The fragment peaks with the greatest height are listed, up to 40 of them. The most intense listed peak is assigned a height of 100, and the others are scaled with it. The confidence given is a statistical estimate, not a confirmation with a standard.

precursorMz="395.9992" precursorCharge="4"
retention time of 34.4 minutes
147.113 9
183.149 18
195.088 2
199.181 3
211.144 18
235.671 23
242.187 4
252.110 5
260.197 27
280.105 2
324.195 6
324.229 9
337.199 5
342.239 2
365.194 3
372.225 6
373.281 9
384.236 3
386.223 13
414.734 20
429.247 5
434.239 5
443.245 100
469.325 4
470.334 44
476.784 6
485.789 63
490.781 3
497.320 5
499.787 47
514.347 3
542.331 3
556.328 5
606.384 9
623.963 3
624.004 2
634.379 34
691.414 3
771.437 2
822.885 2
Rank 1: RGIGIHHGGLLPILK
Probability correct: 0.99
Calculated monoisotopic mass: 1579.9675 Da | Mass error: +0.1 ppm | Matched intensity: 79% | Cleavages seen: 11 of 14 | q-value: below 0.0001 | Neutral mass: 1579.968 Da | Order not shown by the fragments: R1-G4
Fragment annotation: y1 (147.113); int LP-CO (183.149); int HG (195.088); int LP (211.144); y4++ (235.671); y2-H2O (242.187); int HGG (252.110); y2 (260.197); int LLP (324.229); int HGGL (365.194); y3 (373.281); b4 (384.236); b7++ (386.223); b8++ (414.734); b9-H2O++ (434.239); b9++ (443.245); a5 (469.325); y4 (470.334); b10-H2O++ (490.781); b5 (497.320); b10++ (499.787); b11++ (556.328); a6 (606.384); b6 (634.379); b7 (771.437)

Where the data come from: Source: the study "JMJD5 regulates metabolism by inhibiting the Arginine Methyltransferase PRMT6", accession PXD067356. Organisms in this study: Homo sapiens and Mus musculus. Recorded for this sample: genotype: JMJD5 catalytically dead mutant. Peptides were produced with trypsin as the protease. Fragmentation was carried out by HCD, with Orbitrap Fusion Lumos as the instrument.